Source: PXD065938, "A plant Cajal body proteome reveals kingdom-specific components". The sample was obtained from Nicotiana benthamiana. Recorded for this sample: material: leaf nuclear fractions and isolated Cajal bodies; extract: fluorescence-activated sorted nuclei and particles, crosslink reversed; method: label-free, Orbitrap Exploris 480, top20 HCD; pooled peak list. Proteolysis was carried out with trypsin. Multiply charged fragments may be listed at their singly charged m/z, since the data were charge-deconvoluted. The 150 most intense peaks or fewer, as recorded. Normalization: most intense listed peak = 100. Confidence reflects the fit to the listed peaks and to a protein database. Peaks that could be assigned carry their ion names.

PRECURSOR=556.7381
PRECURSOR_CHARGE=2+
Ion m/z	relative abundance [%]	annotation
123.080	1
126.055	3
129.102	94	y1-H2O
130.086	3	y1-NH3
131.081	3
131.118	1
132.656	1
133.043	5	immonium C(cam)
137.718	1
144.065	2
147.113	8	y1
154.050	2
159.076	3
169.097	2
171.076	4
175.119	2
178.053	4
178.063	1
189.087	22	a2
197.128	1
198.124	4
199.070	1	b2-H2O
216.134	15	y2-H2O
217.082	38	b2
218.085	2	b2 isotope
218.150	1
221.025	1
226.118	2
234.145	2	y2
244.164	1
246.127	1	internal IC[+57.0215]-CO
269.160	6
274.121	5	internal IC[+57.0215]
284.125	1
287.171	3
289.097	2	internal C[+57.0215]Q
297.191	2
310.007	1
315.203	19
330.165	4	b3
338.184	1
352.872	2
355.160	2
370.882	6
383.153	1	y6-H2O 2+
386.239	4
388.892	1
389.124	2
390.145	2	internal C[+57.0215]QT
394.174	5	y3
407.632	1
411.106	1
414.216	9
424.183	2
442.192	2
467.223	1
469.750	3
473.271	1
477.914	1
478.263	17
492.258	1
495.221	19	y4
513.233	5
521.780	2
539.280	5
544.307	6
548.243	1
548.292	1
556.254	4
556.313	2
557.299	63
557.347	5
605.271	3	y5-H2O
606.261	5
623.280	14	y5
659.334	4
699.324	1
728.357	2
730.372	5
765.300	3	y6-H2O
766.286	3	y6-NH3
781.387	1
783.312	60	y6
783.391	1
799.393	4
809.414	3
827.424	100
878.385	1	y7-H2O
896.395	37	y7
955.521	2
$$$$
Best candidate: SEIC[+57.0215]QTC[+57.0215]SK [99%]
Modifications: carbamidomethylation on C4 and carbamidomethylation on C7; Formula: C42H73N13O18S2; Precursor mass error: -1.9 ppm; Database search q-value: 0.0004; Order taken from the database: S1-E2